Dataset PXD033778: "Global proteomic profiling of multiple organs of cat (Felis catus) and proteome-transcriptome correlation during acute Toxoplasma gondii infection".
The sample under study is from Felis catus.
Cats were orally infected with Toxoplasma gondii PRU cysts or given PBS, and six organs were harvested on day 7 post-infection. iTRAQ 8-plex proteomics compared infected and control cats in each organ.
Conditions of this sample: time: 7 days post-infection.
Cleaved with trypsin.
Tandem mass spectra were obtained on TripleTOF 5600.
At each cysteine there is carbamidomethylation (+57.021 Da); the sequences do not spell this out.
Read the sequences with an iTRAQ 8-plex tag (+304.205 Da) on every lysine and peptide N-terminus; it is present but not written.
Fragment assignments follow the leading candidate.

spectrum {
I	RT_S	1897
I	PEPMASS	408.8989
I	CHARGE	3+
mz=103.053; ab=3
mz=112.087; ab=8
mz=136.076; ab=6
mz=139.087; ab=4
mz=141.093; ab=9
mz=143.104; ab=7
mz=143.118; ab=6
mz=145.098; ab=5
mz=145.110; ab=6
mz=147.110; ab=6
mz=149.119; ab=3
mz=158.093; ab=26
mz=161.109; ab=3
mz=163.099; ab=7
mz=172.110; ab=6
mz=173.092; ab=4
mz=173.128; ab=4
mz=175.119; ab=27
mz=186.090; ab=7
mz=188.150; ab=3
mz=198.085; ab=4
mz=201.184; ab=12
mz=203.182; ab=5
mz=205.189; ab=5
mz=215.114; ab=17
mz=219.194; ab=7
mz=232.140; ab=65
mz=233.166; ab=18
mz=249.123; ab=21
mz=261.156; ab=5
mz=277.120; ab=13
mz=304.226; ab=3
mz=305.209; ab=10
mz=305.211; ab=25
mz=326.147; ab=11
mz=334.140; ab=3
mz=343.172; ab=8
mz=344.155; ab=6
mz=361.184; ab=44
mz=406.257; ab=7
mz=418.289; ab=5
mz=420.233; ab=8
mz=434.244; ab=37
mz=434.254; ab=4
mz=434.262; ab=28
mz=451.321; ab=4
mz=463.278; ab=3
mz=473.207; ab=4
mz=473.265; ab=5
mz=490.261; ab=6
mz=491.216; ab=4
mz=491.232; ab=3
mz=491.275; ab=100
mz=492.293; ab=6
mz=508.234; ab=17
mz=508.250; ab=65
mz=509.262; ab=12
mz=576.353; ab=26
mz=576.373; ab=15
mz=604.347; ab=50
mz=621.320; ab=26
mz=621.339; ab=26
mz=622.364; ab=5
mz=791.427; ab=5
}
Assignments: 175.119 y1, 232.140 y2, 361.184 y3, 508.250 y4, 621.339 y5, 434.254 b1, 491.275 b2, 158.093 y1-NH3, 215.114 y2-NH3, 343.172 y3-H2O, 344.155 y3-NH3, 473.265 b2-H2O, 406.257 a1, 463.278 a2, 249.123 internal FE-CO, 277.120 internal FE, 334.140 internal FEG, 112.087 Imm-R-NH3, 305.211 whole tag
Likeliest peptide: EGLLFEGR (0.99)
PTMs: only the fixed ones; Formula: C48[13C]7H89N14[15N]O16; Calculated mass: 1223.6817 Da; Source protein: hexokinase (HK1, A0ABI7Y7U3); Location: 455-462; Measured neutral mass: 1223.675 Da; Order not fixed by the main ion series: none